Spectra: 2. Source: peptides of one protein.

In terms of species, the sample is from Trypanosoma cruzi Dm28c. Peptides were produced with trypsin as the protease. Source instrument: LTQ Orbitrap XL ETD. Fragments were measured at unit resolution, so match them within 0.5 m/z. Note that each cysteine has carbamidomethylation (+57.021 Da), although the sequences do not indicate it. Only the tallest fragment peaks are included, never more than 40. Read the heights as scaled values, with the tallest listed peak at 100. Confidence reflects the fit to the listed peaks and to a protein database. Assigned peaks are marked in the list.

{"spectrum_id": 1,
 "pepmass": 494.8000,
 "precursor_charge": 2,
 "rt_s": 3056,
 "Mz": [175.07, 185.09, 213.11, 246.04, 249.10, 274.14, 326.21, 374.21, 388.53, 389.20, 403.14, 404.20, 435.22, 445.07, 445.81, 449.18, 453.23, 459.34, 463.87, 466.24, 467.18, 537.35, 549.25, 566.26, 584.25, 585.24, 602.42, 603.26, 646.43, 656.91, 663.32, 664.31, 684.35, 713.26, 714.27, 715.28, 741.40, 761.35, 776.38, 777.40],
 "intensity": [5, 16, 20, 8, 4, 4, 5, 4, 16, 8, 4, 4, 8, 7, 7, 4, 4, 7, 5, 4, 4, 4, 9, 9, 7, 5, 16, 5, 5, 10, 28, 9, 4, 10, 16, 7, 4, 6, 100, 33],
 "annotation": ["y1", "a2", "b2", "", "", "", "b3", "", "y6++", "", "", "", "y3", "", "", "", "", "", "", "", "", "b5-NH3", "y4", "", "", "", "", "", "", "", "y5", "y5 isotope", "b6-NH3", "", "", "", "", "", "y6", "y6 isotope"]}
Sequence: VILNNFIR
Probability correct: 0.99

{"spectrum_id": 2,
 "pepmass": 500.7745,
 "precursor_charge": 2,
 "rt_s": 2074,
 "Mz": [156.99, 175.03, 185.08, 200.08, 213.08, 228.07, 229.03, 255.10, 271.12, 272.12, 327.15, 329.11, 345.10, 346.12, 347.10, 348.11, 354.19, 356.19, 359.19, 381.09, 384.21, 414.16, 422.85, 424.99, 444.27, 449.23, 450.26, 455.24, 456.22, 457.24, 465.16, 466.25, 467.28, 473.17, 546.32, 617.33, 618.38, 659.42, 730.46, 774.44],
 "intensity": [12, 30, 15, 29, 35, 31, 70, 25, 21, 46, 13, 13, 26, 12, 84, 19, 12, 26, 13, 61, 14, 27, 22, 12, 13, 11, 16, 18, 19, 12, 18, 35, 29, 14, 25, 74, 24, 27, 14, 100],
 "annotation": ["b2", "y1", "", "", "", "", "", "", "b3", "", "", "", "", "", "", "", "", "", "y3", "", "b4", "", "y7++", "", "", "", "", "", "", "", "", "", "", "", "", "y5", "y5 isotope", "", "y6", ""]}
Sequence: VGNIEEAIR
Probability correct: 0.99

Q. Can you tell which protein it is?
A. Clathrin heavy chain (TCDM_03193, V5BJW2).